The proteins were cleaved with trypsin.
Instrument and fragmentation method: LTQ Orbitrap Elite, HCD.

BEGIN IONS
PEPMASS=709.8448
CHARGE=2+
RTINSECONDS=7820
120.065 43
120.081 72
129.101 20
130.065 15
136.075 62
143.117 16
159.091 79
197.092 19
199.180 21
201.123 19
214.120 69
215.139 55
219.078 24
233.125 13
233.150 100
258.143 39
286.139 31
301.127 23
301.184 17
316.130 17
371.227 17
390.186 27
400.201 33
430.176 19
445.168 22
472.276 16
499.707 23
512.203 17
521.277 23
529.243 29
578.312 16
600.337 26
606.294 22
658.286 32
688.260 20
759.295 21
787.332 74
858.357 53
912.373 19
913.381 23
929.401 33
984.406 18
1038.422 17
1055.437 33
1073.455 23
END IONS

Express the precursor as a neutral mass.
1417.675 Da; that is (m/z − 1.00728) times 2.

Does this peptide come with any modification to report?
No, there is none to report.

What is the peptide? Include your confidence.
VNWEEEAASGLLT, probability 99%

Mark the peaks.
120.065 [y(1)], 159.091 [imm(W)], 197.092 [b(2)-NH3], 214.120 [b(2)], 215.139 [y(2)-H2O], 233.150 [y(2)], 258.143 [internal SGL], 316.130 [internal WE], 400.201 [b(3)], 430.176 [internal NWE], 472.276 [y(5)-H2O], 529.243 [b(4)], 658.286 [b(5)], 787.332 [b(6)], 858.357 [b(7)], 912.373 [b(8)-NH3], 929.401 [b(8)], 1055.437 [b(10)-H2O], 1073.455 [b(10)]

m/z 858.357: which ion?
The peak at m/z 858.357 is assigned to b(7), which represents the first 7 residues (VNWEEEA), charge 1+.

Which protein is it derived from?
Apolipoprotein B-100 (APOB, P04114), residues 4056 to 4068.